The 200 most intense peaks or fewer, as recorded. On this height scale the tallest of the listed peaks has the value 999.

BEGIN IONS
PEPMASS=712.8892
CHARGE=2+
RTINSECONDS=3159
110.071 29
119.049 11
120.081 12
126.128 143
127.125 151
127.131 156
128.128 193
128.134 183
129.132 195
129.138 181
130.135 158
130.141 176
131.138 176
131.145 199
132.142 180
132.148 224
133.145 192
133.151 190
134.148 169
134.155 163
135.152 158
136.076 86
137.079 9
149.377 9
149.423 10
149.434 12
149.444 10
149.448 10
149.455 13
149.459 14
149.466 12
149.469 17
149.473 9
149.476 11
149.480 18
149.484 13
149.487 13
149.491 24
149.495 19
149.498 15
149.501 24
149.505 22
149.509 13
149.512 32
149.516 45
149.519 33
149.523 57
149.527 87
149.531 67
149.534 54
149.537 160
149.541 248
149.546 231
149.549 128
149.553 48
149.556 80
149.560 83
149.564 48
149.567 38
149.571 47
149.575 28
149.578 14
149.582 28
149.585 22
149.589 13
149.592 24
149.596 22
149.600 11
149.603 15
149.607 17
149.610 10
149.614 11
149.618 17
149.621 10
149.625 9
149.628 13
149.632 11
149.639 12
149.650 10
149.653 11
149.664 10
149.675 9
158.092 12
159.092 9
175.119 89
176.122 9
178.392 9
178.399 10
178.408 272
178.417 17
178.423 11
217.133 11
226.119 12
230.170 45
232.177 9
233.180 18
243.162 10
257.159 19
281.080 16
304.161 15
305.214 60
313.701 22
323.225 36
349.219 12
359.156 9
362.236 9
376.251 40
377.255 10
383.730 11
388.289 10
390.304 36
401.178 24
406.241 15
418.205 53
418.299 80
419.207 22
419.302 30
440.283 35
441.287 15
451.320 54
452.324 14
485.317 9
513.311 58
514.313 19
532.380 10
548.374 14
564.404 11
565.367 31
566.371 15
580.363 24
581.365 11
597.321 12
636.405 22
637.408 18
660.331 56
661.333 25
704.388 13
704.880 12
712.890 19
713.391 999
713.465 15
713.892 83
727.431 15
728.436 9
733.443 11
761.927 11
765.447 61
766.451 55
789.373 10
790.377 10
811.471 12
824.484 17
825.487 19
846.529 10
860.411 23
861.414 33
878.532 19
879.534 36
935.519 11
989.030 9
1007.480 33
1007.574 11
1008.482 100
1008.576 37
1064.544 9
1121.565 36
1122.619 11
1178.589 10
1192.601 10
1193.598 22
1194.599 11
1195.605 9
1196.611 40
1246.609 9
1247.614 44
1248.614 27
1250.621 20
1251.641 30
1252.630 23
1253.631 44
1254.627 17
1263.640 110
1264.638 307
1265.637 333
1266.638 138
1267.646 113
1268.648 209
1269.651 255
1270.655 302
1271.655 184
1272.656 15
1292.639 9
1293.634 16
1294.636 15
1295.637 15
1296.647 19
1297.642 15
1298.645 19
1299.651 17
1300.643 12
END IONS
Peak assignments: 175.119: y_1, 304.161: y_2, 418.205: y_3, 660.331: y_5, 789.373: y_6, 860.411: y_7, 1007.480: y_8, 418.299: b_1, 565.367: b_2, 636.405: b_3, 765.447: b_4, 878.532: b_5, 1007.574: b_6, 158.092: y_1-17, 401.178: y_3-17, 390.304: a_1, 712.890: p(2+), 120.081: immonium F, 305.214: intact tag, 126.128: tag reporter, 127.125: tag reporter, 127.131: tag reporter, 128.128: tag reporter, 128.134: tag reporter, 129.132: tag reporter, 129.138: tag reporter, 130.135: tag reporter, 130.141: tag reporter, 131.138: tag reporter, 131.145: tag reporter, 132.142: tag reporter, 132.148: tag reporter, 133.145: tag reporter, 133.151: tag reporter, 134.148: tag reporter, 134.155: tag reporter, 135.152: tag reporter, 176.122: y_1 M+1, 419.207: y_3 M+1, 419.302: b_1 M+1, 566.371: b_2 M+1, 637.408: b_3 M+1, 661.333: y_5 M+1, 766.451: b_4 M+1, 790.377: y_6 M+1
Best candidate: [TMTpro]-LFAELENER (highly likely, 90%)
Mods: a TMTpro tag on the N-terminus; Matched intensity: 36%; Measured neutral mass: 1423.764 Da; Order not shown by the fragments: none

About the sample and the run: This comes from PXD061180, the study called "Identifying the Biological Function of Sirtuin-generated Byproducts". The sample comes from Homo sapiens. The sample: strain: HCT116; material: cell lysate; extract: soluble fraction after 48-58 °C heat gradient; multiplexed treatments: water control, O-acetyl-ADP-ribose, ADP-ribose, nicotinamide, NAD, AMP (1 mM each). The proteins underwent trypsin digestion. Measured on Orbitrap Fusion Lumos (HCD).